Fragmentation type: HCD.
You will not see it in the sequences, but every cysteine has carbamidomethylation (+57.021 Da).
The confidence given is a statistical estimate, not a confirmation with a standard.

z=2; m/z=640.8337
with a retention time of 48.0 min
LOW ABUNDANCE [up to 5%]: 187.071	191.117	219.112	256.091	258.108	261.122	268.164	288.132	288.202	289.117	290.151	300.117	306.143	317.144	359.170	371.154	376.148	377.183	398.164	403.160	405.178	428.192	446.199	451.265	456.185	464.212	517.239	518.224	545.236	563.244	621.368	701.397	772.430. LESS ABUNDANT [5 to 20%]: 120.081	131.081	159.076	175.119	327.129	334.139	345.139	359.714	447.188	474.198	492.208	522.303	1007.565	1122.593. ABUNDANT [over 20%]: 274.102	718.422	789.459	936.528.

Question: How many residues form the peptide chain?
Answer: Its length is 12 residues.

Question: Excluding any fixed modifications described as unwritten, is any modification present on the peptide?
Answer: No.

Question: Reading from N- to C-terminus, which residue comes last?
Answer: R (arginine).

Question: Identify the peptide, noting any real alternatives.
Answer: SADAFAPVAYLR
Estimated confidence: 99%

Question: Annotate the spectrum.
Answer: y1 (175.119), y2 (288.202), y3 (451.265), y4 (522.303), y5 (621.368), y6 (718.422), y6 2+ (359.714), y7 (789.459), y8 (936.528), y9 (1007.565), y10 (1122.593), b2 (159.076), b3 (274.102), b4 (345.139), b5 (492.208), b6 (563.244), y6-NH3 (701.397), y7-NH3 (772.430), b3-H2O (256.091), b4-H2O (327.129), b5-H2O (474.198), b6-H2O (545.236), a2 (131.081), a4 (317.144), a5 (464.212), internal AD (187.071), internal AF-CO (191.117), internal AF (219.112), internal ADA (258.108), internal APV (268.164), internal AFA (290.151), internal DAF (334.139), internal ADAF (405.178), imm(F) (120.081)

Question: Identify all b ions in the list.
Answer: b2, b3, b4, b5 and b6.

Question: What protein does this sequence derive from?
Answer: Diphthine--ammonia ligase (DPH6, Q7L8W6), residues 230 to 241.

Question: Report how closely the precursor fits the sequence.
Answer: Taking 640.8353 as the calculated m/z, the error equals -2.5 ppm.